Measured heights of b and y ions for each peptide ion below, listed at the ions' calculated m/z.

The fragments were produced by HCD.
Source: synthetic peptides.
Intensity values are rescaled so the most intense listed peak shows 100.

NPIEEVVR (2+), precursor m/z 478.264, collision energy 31
(175.119,17) y1|(212.103,7) b2|(274.187,12) y2|(325.187,12) b3|(373.256,37) y3|(421.243,35) y7++|(502.298,33) y4|(631.341,100) y5|
(744.425,40) y6|(841.478,5) y7

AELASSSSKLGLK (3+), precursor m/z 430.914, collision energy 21
(147.113,2) y1|(201.087,27) b2|(314.171,3) b3|(410.250,2) y8++|(453.766,16) y9++|(489.285,35) y10++|(545.827,100) y11++|(610.348,11) y12++|
(645.429,1) y6|(732.461,2) y7|(819.493,2) y8|(906.525,5) y9

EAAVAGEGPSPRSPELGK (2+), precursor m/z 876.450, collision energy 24
(147.113,10) y1|(201.087,10) b2|(204.134,43) y2|(272.124,52) b3|(317.218,33) y3|(371.193,33) b4|(442.230,19) b5|(499.251,10) b6|
(543.314,19) y5|(562.807,14) y11++|(628.294,38) b7|(630.346,10) y6|(655.839,33) y13++|(685.315,19) b8|(691.357,52) y14++|(718.344,5) b15++|
(740.891,57) y15++|(774.886,10) b16++|(776.410,52) y16++|(803.397,10) b17++|(811.928,24) y17++|(869.400,19) b10|(883.500,48) y8|(1067.584,52) y10|
(1122.554,14) b12|(1124.606,100) y11|(1209.586,14) b13|(1253.648,24) y12|(1310.670,81) y13|(1381.707,71) y14|(1435.681,33) b15|(1548.765,29) b16|
(1605.787,10) b17

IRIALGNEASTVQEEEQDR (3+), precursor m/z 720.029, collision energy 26
(175.119,10) y1|(270.192,3) b2|(290.146,10) y2|(369.735,1) b7++|(418.204,10) y3|(434.256,26) b8++|(454.314,3) b4|(467.199,16) y7++|
(469.775,25) b9++|(513.291,8) b10++|(516.733,11) y8++|(547.247,16) y4|(563.814,8) b11++|(567.257,3) y9++|(567.398,10) b5|(610.773,1) y10++|
(613.349,3) b12++|(624.419,3) b6|(676.290,27) y5|(738.462,14) b7|(741.899,3) b14++|(805.332,53) y6|(867.505,21) b8|(933.391,100) y7|
(938.542,27) b9|(1025.574,12) b10|(1032.459,25) y8|(1126.621,19) b11|(1133.507,14) y9|(1220.539,21) y10|(1225.690,18) b12|(1291.576,3) y11

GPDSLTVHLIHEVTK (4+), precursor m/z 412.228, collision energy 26
(147.113,16) y1|(155.081,31) b2|(248.160,19) y2|(270.108,13) b3|(307.169,9) y5++|(326.191,20) y8+++|(347.229,11) y3|(357.140,3) b4|
(359.213,6) y9+++|(363.711,5) y6++|(390.880,3) b11+++|(392.896,9) y10+++|(404.203,2) b8++|(420.253,15) y7++|(430.591,19) y11+++|(433.895,2) b12+++|
(459.601,21) y12+++|(466.917,1) b13+++|(470.225,1) b5|(476.271,19) y4|(488.782,81) y8++|(497.944,50) y13+++|(500.600,2) b14+++|(530.295,10) y14+++|
(538.317,33) y9++|(571.272,2) b6|(585.817,3) b11++|(588.840,100) y10++|(613.330,14) y5|(645.382,54) y11++|(650.338,1) b12++|(688.898,8) y12++|
(726.414,12) y6|(746.412,3) y13++|(839.499,11) y7|(976.557,5) y8